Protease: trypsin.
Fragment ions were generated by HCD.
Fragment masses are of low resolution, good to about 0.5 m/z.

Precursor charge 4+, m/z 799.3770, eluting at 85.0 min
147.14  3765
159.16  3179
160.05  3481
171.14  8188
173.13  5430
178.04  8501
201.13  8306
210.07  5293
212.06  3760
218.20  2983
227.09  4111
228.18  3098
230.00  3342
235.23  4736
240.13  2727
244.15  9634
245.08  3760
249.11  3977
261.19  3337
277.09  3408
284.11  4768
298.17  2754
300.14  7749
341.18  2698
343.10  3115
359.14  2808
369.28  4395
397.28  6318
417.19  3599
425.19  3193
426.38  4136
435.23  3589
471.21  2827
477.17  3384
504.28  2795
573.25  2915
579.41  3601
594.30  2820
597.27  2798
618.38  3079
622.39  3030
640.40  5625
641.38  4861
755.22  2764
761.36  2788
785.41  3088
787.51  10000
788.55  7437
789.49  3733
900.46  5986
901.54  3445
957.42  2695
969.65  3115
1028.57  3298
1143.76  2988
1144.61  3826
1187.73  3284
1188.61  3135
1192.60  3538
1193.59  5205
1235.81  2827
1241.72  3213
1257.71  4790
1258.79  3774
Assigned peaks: 147.14 = y1 +K | 218.20 = y2 +A | 1192.60 = y11 | 969.65 = y18²⁺ | 244.15 = b2 +KD | 341.18 = b3 +P | 171.14 = b3²⁺ | 787.51 = b7 | 900.46 = b8 +L | 1028.57 = b9 +Q | 1143.76 = b10 +D | 1257.71 = b11 +N | 640.40 = b6 or y6 | 901.54 = b8 iso1 | 1258.79 = b11 iso1
Hits:
1. KDPEGLFLQDNIVAEFSVDENGHM[+15.9949]CATAK, 0.95
Modifications: oxidation on M24; Calculated mass: 3193.4696 Da; Precursor mass error: +2.9 ppm; Bond coverage: 10 of 28; Observed mass: 3193.479 Da; Stretches of unproven order: K1-D2, E4-F7, I12-V18, D19-T27